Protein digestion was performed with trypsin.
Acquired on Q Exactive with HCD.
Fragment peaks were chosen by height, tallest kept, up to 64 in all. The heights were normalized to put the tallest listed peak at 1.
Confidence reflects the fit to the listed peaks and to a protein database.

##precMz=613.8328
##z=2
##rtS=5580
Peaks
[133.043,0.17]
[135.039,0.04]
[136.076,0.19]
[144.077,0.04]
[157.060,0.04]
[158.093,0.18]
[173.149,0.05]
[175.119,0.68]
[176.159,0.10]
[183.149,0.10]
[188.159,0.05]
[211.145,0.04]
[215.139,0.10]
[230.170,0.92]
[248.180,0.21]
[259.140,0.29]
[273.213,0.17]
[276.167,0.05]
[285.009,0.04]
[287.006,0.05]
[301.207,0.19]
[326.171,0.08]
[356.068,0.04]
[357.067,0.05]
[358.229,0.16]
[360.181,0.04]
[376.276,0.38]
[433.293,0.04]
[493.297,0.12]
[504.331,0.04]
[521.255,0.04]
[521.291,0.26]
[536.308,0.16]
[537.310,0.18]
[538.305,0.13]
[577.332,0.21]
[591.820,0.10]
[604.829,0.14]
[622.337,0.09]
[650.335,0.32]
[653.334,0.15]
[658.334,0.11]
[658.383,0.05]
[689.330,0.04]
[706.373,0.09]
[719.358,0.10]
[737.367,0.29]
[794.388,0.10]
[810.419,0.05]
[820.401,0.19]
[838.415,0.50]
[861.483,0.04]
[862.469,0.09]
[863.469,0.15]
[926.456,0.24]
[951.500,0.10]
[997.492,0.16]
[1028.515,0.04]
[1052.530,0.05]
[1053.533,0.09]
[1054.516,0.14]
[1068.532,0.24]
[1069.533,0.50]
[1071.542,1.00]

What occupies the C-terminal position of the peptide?
R, that is, arginine.

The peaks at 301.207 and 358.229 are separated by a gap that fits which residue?
The peaks are 57.022 apart, matching glycine (G) with residue mass 57.021.

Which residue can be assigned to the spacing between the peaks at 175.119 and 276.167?
With a residue mass of 101.048, threonine (T) matches the gap of 101.048.

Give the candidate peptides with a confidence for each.
1. (tmt)-AGYQ(deam)STLTR: near certain, 99%

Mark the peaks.
175.119  y1
276.167  y2
577.332  y5
706.373  y6
926.456  y8
301.207  b1
358.229  b2
521.291  b3
650.335  b4
737.367  b5
838.415  b6
951.500  b7
158.093  y1-NH3
259.140  y2-NH3
719.358  b5-H2O
820.401  b6-H2O
273.213  a1
493.297  a3
622.337  a4
810.419  a6
604.829  p-H2O++
215.139  internal TL
136.076  imm Y
230.170  whole tag

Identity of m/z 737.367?
For m/z 737.367, the assignment is b5: the first 5 residues (AGYQS), charge 1+.